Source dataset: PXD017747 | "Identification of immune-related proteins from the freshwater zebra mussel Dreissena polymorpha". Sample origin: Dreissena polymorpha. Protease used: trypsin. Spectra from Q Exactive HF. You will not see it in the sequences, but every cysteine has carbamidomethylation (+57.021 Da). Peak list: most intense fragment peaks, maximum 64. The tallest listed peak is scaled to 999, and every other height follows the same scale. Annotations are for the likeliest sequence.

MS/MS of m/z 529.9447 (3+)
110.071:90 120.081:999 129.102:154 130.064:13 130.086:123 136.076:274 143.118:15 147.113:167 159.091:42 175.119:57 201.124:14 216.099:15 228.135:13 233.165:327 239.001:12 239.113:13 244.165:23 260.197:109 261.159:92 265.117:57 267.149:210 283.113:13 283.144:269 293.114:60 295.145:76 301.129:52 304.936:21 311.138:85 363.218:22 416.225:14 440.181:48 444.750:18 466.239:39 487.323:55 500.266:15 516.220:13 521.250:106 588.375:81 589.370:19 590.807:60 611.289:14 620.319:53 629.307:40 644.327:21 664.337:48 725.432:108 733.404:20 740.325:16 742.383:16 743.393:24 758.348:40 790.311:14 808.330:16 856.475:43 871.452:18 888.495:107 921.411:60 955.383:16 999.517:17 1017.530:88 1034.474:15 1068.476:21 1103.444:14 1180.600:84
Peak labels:
- 147.11: y1 +K
- 260.20: y2 +L
- 487.32: y4 +NI
- 244.17: y4²⁺
- 588.38: y5 +T
- 725.43: y6 +H
- 363.22: y6²⁺
- 888.50: y7 +Y
- 444.75: y7²⁺
- 1017.53: y8 +E
- 1180.60: y9 +Y
- 590.81: y9²⁺
- 664.34: y10²⁺ +F
- 261.16: b2 +IF
- 129.10: y1-H2O
- 130.09: y1-NH3
- 999.52: y8-H2O
- 500.27: y8-H2O²⁺
- 233.17: a2
- 216.10: int(TN)
- 228.14: int(NI)
- 239.11: int(HT)
- 265.12: int(YE-CO)
- 267.15: int(FF-CO)
- 283.14: int(FY-CO)
- 293.11: int(YE)
- 295.15: int(FF)
- 301.13: int(YH)
- 311.14: int(FY)
- 440.18: int(FYE)
- 466.24: int(HTNI)
- 516.22: int(YHTN)
- 110.07: H immonium
- 120.08: F immonium
- 136.08: Y immonium
Matches:
- IFFYEYHTNILK [99%]
Precursor error: -0.7 ppm | Bond coverage: 9 of 11 | Protein match: Uncharacterized protein (DPMN_031694, A0A9D4RJK0) | Residues: 413-424